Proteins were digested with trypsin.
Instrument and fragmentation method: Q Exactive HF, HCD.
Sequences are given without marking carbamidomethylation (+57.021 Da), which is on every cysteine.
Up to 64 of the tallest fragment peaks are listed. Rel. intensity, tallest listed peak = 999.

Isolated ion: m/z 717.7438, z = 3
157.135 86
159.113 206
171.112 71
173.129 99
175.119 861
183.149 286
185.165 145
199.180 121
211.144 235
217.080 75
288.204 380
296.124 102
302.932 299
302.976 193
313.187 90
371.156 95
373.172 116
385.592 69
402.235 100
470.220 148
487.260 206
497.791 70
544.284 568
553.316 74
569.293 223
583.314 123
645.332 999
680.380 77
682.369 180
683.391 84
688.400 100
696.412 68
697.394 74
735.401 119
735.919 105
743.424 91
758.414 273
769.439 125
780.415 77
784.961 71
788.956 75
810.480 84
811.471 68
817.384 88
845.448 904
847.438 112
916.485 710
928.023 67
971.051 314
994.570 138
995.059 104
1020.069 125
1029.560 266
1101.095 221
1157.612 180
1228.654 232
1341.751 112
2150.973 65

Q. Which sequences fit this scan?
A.
  LPSGEVVKIAQLASITGPQSR, probability 99%

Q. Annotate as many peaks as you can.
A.
175.119: y1
487.260: y4
544.284: y5
645.332: y6
758.414: y7
845.448: y8
916.485: y9
1029.560: y10
1157.612: y11
1228.654: y12
1341.751: y13
784.961: y15 2+
971.051: y19 2+
211.144: b2
583.314: b6
682.369: b7
810.480: b8
497.791: b10 2+
697.394: b14 2+
553.316: b11-NH3 2+
688.400: b14-H2O 2+
183.149: a2
313.187: internal IAQ
371.156: internal PSGE
373.172: internal SGEV
569.293: internal PSGEVV

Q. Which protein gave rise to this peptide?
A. E1A-binding protein p400 (EP400, Q96L91), residues 1598 to 1618.

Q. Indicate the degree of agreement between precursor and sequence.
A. theoretical_mz=717.7426; error=+1.7 ppm.